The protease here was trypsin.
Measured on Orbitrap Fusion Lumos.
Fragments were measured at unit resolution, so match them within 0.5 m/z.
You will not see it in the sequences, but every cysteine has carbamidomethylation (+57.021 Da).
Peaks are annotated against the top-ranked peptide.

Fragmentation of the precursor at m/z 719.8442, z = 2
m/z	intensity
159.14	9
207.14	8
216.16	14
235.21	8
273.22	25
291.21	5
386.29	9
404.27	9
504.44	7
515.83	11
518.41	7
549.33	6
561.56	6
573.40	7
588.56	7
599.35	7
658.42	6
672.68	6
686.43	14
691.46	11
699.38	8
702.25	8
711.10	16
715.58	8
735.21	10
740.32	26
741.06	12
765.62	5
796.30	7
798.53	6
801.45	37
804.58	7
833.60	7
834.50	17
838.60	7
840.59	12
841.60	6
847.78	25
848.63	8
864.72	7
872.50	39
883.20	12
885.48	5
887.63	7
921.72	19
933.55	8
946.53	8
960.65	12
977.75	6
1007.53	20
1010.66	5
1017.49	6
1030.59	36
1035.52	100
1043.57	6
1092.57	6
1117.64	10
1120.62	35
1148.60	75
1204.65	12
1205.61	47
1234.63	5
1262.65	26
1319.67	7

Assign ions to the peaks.
y4 = 291.21; y5 +L = 404.27; y11^2 = 561.56; b5 = 573.40; b6 +I = 686.43; b7 +D = 801.45; b8 +A = 872.50; b9 +Y = 1035.52; b10 +L = 1148.60; b11 +G = 1205.61; b12 +G = 1262.65; b13 +G = 1319.67; y2-H2O = 159.14; y3-H2O = 216.16; y4-H2O = 273.22; y5-H2O = 386.29; y6-H2O = 549.33; b9-H2O = 1017.49; a6 = 658.42; a9 = 1007.53; a10 = 1120.62; a12 = 1234.63; p-H2O^2 = 711.10

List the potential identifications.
{"SDDRVIDAYLGGGT": 0.99}

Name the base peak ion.
The peak at m/z 1035.52 comes from b9, that is, the first 9 residues (SDDRVIDAY), charge 1+.

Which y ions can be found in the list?
y4, y5 and y11.

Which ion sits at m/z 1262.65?
m/z 1262.65 = b12; the first 12 residues (SDDRVIDAYLGG), charge 1+.

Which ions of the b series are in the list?
b5, b6, b7, b8, b9, b10, b11, b12 and b13.